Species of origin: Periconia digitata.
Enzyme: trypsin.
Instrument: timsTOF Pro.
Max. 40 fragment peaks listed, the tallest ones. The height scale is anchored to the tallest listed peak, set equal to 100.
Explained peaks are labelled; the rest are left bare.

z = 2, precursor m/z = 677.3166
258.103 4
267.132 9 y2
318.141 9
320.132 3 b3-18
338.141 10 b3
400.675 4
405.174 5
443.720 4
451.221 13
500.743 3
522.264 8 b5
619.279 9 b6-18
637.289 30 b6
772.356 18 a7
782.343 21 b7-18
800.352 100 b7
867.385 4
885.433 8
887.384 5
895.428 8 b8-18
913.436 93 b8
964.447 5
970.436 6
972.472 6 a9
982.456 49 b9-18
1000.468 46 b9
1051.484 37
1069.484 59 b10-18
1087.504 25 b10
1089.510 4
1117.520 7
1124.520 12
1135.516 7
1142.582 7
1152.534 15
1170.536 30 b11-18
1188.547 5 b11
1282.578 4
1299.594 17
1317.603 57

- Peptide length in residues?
  The peptide is 12 residues long.

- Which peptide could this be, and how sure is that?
  1. EAHLADYLSSTF - secure, 99%

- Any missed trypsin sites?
  Missed cleavages: none.

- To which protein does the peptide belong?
  60S ribosomal protein L6 (PDIGIT_LOCUS1943, A0A9W4U5S3), residues 176 to 187.

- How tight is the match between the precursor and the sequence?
  We calculate m/z 677.3197, so the error is -4.6 ppm.

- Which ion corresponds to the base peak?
  m/z 800.352 represents b7, namely the first 7 residues (EAHLADY), charge 1+.